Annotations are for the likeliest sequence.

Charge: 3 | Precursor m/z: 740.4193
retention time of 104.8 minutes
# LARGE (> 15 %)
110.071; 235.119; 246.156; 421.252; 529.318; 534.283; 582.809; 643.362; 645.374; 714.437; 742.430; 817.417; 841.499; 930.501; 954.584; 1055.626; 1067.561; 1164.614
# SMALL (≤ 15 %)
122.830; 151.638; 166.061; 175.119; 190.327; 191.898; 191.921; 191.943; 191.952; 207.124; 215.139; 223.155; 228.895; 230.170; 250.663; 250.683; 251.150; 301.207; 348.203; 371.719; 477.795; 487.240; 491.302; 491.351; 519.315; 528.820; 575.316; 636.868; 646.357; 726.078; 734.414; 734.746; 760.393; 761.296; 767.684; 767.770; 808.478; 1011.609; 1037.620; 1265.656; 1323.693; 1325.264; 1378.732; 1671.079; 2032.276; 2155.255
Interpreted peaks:
* 110.071 = imm H
* 175.119 = y1
* 207.124 = internal-PH-28
* 215.139 = internal-LT
* 223.155 = internal-HI-28
* 230.170 = intact tag
* 235.119 = internal-PH
* 246.156 = y2
* 251.150 = internal-HI
* 301.207 = b1
* 348.203 = internal-PHI
* 529.318 = b3
* 534.283 = y10(2+)
* 575.316 = y5
* 582.809 = y11(2+)
* 643.362 = b4
* 645.374 = b10(2+)
* 646.357 = y6
* 714.437 = a5
* 734.414 = precursor-18(3+)
* 734.746 = precursor-17(3+)
* 742.430 = b5
* 760.393 = y7
* 817.417 = y8
* 841.499 = b6
* 930.501 = y9
* 954.584 = b7
* 1037.620 = b8-18
* 1055.626 = b8
* 1067.561 = y10
* 1164.614 = y11
* 1265.656 = y12
Leading candidate: [TMT6plex]-ALDNVVLTPHIGNATVEAR, high, 99%
Theoretical neutral mass: 2218.2273 Da
Error: +4.0 ppm
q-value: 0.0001
Precursor neutral mass: 2218.236 Da

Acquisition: The sample is from Lacticaseibacillus rhamnosus. Recorded for this sample: strain: BS-Pro-8 (KCTC 15876BP); material: bacterial vesicles (extracellular vesicles and cell-derived vesicles, pooled); method: TMT 6-plex, nano-LC C18, Orbitrap Exploris 480; tmt channels: extracellular vesicles and cell-derived vesicles. Proteolysis: trypsin. Tandem mass spectra were obtained by HCD.